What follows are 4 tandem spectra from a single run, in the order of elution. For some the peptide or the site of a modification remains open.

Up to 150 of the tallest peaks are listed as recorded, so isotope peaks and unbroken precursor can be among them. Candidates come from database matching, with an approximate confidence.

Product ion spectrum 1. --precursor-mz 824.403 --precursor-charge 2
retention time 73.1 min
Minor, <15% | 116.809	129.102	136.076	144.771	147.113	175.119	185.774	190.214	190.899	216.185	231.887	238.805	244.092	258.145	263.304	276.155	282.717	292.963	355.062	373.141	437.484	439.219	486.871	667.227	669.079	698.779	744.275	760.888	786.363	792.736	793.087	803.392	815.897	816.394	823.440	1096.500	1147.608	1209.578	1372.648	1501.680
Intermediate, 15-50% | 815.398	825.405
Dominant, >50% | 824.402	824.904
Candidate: [Acetyl]-SNEQPNRVEIYEK, probability 0.80
Peak identities:
129.102 y1-H2O
136.076 immonium Y
147.113 y1
244.092 b2
258.145 y2-H2O
276.155 y2
439.219 y3
815.398 precursor-H2O++
815.897 precursor-H2O++ isotope
816.394 precursor-H2O++ 2nd isotope
824.402 precursor++
824.904 precursor++ isotope
825.405 precursor++ 2nd isotope
1096.500 b9
1147.608 y9
1209.578 b10
1372.648 b11
1501.680 b12

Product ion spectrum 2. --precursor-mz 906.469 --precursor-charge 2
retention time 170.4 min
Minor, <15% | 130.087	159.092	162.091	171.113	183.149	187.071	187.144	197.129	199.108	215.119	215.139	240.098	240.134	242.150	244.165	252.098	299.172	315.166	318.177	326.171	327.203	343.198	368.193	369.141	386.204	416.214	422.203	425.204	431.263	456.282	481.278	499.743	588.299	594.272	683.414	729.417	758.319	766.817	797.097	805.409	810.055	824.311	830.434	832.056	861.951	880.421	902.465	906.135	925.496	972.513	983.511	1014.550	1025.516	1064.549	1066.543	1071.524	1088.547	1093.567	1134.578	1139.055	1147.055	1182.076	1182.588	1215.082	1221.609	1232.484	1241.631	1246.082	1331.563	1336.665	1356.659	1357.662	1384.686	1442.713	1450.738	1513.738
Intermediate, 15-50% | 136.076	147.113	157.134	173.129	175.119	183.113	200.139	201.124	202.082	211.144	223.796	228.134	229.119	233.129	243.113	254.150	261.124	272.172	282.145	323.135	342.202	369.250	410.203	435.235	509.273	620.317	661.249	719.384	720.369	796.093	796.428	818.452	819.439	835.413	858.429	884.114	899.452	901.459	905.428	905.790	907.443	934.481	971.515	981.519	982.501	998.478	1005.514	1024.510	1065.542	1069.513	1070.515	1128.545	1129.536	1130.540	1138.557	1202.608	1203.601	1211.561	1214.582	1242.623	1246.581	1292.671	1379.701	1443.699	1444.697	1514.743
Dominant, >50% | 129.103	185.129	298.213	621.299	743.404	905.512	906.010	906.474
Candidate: AIIASNIM[Oxidation]YVVGQ[Deamidated]YPR, probability 0.90
Intensity explained: 29%
Backbone bonds with an ion: 13 of 15
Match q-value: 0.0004
Source protein: Exportin-1 (emb, Q9TVM2)
Peak identities:
136.076 immonium Y
157.134 a2
175.119 y1
185.129 b2
272.172 y2
298.213 b3
315.166 internal SNI
369.250 b4
386.204 internal IASN
435.235 y3
456.282 b5
621.299 y5
683.414 b7
720.369 y6
805.409 y14-H2O++
819.439 y7
861.951 y15-H2O++
906.474 precursor++
982.501 y8
983.511 y8 isotope
1065.542 y9-CH4SO
1066.543 y9-CH4SO isotope
1129.536 y9
1130.540 y9 isotope
1242.623 y10
1292.671 y11-CH4SO
1356.659 y11
1357.662 y11 isotope
1379.701 y12-CH4SO
1443.699 y12
1444.697 y12 isotope
1450.738 y13-CH4SO
1514.743 y13

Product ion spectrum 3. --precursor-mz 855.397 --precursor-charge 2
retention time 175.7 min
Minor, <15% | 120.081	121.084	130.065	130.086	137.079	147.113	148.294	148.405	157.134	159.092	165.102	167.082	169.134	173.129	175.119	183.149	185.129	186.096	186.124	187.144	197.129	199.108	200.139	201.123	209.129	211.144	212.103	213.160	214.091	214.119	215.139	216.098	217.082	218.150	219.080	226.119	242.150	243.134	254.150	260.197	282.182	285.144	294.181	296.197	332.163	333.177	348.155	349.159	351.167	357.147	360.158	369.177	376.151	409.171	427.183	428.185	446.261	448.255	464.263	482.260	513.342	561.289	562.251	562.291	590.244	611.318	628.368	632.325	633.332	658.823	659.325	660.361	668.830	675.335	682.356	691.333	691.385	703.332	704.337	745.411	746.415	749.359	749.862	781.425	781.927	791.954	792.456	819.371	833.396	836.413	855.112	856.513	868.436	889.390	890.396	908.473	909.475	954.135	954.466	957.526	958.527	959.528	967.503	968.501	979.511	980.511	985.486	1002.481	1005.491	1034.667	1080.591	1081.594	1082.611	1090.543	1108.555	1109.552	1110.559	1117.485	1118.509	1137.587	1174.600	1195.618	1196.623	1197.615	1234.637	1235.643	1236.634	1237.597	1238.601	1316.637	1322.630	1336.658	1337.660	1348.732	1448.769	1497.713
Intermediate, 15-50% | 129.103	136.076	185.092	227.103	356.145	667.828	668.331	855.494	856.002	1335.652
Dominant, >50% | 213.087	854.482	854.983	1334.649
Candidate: [Delta:H(2)C(2)]-DAYPEEAYIADLDAK, probability 0.85
Intensity explained: 57%
Backbone bonds with an ion: 13 of 14
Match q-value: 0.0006
Peak identities:
129.103 y1-H2O
130.086 y1-NH3
136.076 immonium Y
137.079 immonium Y isotope
147.113 y1
157.134 internal IA-CO
185.092 a2
185.129 internal IA
186.096 a2 isotope
199.108 internal PE-CO
200.139 y2-H2O
201.123 y2-NH3
213.087 b2
214.091 b2 isotope
218.150 y2
227.103 internal PE
332.163 internal AYP
333.177 y3
348.155 a3
349.159 a3 isotope
356.145 internal PEE
357.147 internal PEE isotope
376.151 b3
427.183 internal PEEA
428.185 internal PEEA isotope
446.261 y4
561.289 y5
562.291 y5 isotope
590.244 internal PEEAY
632.325 y6
633.332 y6 isotope
658.823 y12-H2O++
659.325 y12-H2O++ isotope
667.828 y12++
668.331 y12++ isotope
668.830 y12++ 2nd isotope
703.332 internal PEEAYI
704.337 internal PEEAYI isotope
745.411 y7
746.415 y7 isotope
749.359 y13++
749.862 y13++ isotope
908.473 y8
909.475 y8 isotope
979.511 y9
980.511 y9 isotope
1090.543 y10-H2O
1108.555 y10
1109.552 y10 isotope
1110.559 y10 2nd isotope
1237.597 y11
1238.601 y11 isotope
1316.637 y12-H2O
1334.649 y12
1335.652 y12 isotope
1336.658 y12 2nd isotope
1337.660 y12 3rd isotope
1497.713 y13

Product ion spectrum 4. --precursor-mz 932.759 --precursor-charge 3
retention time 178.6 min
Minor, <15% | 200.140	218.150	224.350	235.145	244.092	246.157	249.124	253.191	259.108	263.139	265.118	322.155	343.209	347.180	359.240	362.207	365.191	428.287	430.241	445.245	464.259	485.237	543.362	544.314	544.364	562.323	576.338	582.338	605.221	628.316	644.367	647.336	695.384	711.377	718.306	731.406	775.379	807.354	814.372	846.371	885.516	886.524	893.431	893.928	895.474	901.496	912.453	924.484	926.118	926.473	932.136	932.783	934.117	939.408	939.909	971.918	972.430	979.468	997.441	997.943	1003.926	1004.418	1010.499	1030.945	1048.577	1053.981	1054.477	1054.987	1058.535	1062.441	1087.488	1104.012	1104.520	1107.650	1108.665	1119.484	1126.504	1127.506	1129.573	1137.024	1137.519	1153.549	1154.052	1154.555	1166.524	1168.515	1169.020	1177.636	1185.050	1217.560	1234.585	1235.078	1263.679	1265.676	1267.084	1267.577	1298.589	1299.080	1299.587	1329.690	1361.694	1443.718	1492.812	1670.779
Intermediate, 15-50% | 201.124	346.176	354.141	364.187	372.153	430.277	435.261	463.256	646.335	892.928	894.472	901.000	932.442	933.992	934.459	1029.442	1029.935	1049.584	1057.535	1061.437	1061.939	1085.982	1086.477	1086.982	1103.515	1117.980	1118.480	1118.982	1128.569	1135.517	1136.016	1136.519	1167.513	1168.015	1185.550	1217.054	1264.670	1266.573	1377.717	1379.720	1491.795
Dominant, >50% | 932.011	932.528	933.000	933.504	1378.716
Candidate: VTYVVLDEADRMFDM[Dioxidation]GFEPQVM[Oxidation]R, probability 0.70; or VTYVVLDEADRM[Dioxidation]FDMGFEPQVM[Oxidation]R, probability 0.20
Peak identities (top candidate):
201.124 b2
322.155 y2
346.176 b3-H2O
347.180 b3-H2O isotope
362.207 internal YVV
364.187 b3
365.191 b3 isotope
435.261 a4
445.245 b4-H2O
463.256 b4
464.259 b4 isotope
544.314 b5-H2O
562.323 b5
582.338 y5-CH4SO
646.335 y5
647.336 y5 isotope
711.377 y6-CH4SO
775.379 y6
814.372 y13-CH4SO++
846.371 y13++
939.408 y15++
939.909 y15++ isotope
979.468 y8
1003.926 y16++
1029.442 y17-CH4SO++
1029.935 y17-CH4SO++ isotope
1061.437 y17++
1061.939 y17++ isotope
1062.441 y17++ 2nd isotope
1085.982 y18-CH4SO++
1086.477 y18-CH4SO++ isotope
1086.982 y18-CH4SO++ 2nd isotope
1087.488 y18-CH4SO++ 3rd isotope
1117.980 y18++
1118.480 y18++ isotope
1118.982 y18++ 2nd isotope
1119.484 y18++ 3rd isotope
1135.517 y19-CH4SO++
1136.016 y19-CH4SO++ isotope
1136.519 y19-CH4SO++ 2nd isotope
1137.024 y19-CH4SO++ 3rd isotope
1167.513 y19++
1168.015 y19++ isotope
1168.515 y19++ 2nd isotope
1169.020 y19++ 3rd isotope
1185.050 y20-CH4SO++
1185.550 y20-CH4SO++ isotope
1217.054 y20++
1217.560 y20++ isotope
1298.589 y21++
1299.080 y21++ isotope
1299.587 y21++ 2nd isotope

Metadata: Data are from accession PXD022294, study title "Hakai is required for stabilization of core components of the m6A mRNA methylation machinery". Sampled organism(s): Drosophila melanogaster. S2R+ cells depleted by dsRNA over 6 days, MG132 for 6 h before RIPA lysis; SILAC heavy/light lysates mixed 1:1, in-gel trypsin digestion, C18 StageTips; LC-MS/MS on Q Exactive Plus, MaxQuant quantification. Sample details: strain: S2R+; material: cells; genotype: control knockdown (lacZ dsRNA). The proteins underwent trypsin digestion. MS instrument: Q Exactive Plus | fragmentation: HCD.